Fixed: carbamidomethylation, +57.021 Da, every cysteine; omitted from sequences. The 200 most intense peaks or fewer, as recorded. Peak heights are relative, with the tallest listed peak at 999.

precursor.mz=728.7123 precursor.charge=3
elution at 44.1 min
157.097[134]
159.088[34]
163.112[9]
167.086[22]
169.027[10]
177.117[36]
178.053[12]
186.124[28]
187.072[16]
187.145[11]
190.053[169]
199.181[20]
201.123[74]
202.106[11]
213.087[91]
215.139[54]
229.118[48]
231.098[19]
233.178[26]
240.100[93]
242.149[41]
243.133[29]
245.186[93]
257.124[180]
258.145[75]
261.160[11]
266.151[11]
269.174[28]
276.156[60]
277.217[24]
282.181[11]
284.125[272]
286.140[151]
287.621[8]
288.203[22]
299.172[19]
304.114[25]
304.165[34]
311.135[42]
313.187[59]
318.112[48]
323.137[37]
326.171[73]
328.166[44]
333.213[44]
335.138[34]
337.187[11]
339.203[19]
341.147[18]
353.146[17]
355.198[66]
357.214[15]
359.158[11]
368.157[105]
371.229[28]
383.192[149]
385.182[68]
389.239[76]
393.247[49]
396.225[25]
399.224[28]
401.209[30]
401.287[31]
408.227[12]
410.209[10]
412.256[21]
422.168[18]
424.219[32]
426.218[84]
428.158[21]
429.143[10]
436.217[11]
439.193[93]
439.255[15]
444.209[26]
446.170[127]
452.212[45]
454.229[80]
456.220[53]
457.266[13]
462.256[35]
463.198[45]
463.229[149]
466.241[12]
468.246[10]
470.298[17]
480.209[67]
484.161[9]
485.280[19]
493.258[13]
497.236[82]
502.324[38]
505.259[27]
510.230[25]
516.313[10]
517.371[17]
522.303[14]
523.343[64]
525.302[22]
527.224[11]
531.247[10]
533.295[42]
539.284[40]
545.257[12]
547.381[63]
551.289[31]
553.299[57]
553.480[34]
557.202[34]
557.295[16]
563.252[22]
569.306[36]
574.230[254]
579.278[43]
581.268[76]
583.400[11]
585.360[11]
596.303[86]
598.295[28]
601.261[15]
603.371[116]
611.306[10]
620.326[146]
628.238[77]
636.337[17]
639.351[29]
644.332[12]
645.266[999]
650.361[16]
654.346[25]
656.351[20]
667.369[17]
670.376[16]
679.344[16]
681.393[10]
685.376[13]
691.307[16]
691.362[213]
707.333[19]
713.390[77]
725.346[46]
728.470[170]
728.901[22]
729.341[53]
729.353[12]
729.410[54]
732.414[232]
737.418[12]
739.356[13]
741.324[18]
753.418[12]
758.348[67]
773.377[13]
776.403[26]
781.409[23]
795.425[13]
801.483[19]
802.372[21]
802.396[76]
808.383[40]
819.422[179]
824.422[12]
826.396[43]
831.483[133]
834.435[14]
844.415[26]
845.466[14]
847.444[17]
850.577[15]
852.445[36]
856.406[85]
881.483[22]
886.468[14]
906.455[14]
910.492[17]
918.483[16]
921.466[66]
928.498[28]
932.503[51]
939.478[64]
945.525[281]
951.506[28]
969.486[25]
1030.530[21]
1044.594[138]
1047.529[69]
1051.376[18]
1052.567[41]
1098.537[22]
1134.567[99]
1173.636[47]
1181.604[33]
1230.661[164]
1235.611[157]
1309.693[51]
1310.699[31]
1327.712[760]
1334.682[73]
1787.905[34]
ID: [Acetyl]-M[Oxidation]QQQALVPGEVNVETLLEK
Confidence: 0.99
Mods: acetylation on the N-terminus and oxidation on M1 | Theoretical neutral mass: 2183.1144 Da | Mass error: +0.3 ppm | Explained intensity: 51% | Cleavages seen: 17 of 18 | Protein: Gamma-tubulin complex component (LOC112290340, A0A7I4F3G3) | Location: 1-19 | Neutral mass: 2183.115 Da
Interpreted peaks:
int GE: 187.072
int TL-CO: 187.145
b1+: 190.053
int EV-CO: 201.123
int ET-H2O: 213.087
int TL: 215.139
int EV: 229.118
int ET: 231.098
int LE: 243.133
int QQ: 257.124
y2-H2O+: 258.145
y2+: 276.156
int PGE: 284.125
int GEV: 286.140
int QAL: 313.187
b2+: 318.112
y3-H2O+: 371.229
int VPGE: 383.192
int QQQ: 385.182
y3+: 389.239
int QALV: 412.256
b3-H2O+: 428.158
b3-NH3+: 429.143
int NVET: 444.209
b3+: 446.170
int QQQA: 456.220
int ETLL: 457.266
int PGEVN: 497.236
y4+: 502.324
b4-CH4SO+: 510.230
b4-NH3+: 557.202
b4+: 574.230
b5-CH4SO+: 581.268
y5-H2O+: 585.360
int PGEVNV: 596.303
y5+: 603.371
b5-NH3+: 628.238
b5+: 645.266
y6+: 732.414
b6-NH3+: 741.324
b6+: 758.348
y7+: 831.483
y8-NH3+: 928.498
y8+: 945.525
y9+: 1044.594
y10+: 1173.636
y11+: 1230.661
y12-H2O+: 1309.693
y12-H2O+ 13C: 1310.699
y12+: 1327.712

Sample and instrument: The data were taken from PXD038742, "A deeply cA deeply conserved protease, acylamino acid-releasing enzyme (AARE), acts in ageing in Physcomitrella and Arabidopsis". Protonema extracts; anti-GFP (GFP-Trap) immunoprecipitation of Citrine-tagged AARE; SDS-PAGE band excision or on-bead trypsin digestion, C18 StageTips; nanoLC-MS/MS on Orbitrap Q Exactive Plus; Mascot and MaxQuant label-free quantification. Conditions of this sample: organism: Physcomitrella patens. Enzymatic digestion was performed using trypsin.